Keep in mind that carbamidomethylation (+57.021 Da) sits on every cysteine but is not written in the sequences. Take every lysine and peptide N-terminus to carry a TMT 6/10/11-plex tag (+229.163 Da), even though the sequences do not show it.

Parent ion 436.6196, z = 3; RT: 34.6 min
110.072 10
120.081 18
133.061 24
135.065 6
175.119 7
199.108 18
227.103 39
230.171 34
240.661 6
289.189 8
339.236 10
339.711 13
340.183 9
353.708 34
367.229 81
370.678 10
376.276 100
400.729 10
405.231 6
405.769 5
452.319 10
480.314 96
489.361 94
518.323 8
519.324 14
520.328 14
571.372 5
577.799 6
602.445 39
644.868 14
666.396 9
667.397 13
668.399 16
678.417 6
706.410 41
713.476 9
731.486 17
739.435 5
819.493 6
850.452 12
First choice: HLPEIIK (prob. 99%)
Calculated monoisotopic mass: 1306.8379 Da; Precursor mass error: -0.7 ppm; Explained intensity: 75%; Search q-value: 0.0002; Protein match: Spectrin alpha chain, erythrocytic 1 (Spta1, D4A678); Organism: Rattus norvegicus; Precursor neutral mass: 1306.837 Da; Order taken from the database: none
Peaks accounted for: 376.276 y1, 489.361 y2, 602.445 y3, 731.486 y4, 367.229 b1, 480.314 b2, 240.661 b2^2+, 289.189 b3^2+, 706.410 b4, 353.708 b4^2+, 819.493 b5, 713.476 y4-18, 405.769 y5-18^2+, 339.236 a1, 452.319 a2, 678.417 a4, 199.108 int PE-28, 227.103 int PE, 110.072 Imm-H, 230.171 cleaved tag

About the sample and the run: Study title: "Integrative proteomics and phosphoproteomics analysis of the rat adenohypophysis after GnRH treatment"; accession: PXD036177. Organism of origin: Rattus norvegicus. The sample: material: adenohypophysis; multiplexed conditions: negative control and GnRH (gonadorelin) treated. Peptides were produced with trypsin as the protease. Note that the data were acquired on Q Exactive HF with HCD fragmentation.